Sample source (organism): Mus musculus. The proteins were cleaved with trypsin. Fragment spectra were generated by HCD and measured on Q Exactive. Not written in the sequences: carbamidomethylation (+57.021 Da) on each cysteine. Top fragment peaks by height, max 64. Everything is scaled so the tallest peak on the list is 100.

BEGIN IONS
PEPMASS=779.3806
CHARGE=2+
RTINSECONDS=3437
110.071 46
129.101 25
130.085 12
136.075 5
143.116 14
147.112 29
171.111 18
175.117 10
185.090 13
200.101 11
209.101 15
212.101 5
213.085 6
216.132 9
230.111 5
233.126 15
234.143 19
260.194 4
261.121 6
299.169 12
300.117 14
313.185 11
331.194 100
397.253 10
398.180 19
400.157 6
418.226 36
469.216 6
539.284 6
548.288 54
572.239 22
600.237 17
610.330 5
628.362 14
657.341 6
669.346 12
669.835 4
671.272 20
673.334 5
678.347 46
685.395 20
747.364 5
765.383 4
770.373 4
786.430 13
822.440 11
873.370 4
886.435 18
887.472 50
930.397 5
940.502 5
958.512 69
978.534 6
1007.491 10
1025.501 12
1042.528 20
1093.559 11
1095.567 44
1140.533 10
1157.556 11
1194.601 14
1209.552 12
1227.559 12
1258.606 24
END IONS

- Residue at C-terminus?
  Lysine, written K.

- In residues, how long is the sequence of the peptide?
  Peptide length = 15 residues.

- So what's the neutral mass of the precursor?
  1556.747 Da = 2 × (m/z − 1.00728).

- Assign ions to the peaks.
  m/z 147.112: y1
m/z 234.143: y2
m/z 331.194: y3
m/z 418.226: y4
m/z 628.362: y6
m/z 786.430: y8
m/z 887.472: y9
m/z 958.512: y10
m/z 1095.567: y11
m/z 548.288: y11^2+
m/z 678.347: y13^2+
m/z 300.117: b3
m/z 600.237: b5
m/z 671.272: b6
m/z 873.370: b8
m/z 930.397: b9
m/z 1140.533: b11
m/z 1227.559: b12
m/z 129.101: y1-H2O
m/z 130.085: y1-NH3
m/z 216.132: y2-H2O
m/z 313.185: y3-H2O
m/z 940.502: y10-H2O
m/z 539.284: y11-H2O^2+
m/z 669.346: y13-H2O^2+
m/z 669.835: y13-NH3^2+
m/z 1209.552: b12-H2O
m/z 572.239: a5
m/z 770.373: precursor-H2O^2+
m/z 185.090: int(SP)
m/z 209.101: int(HA)
m/z 213.085: int(DP)
m/z 233.126: int(PY-CO)
m/z 261.121: int(PY)
m/z 398.180: int(PYH)
m/z 469.216: int(PYHA)
m/z 110.071: immonium H
m/z 136.075: immonium Y

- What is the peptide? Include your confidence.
  1) SDPYHATTGPLSPSK: 99%

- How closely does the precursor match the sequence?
  Against the calculated m/z of 779.3808, the error is -0.3 ppm.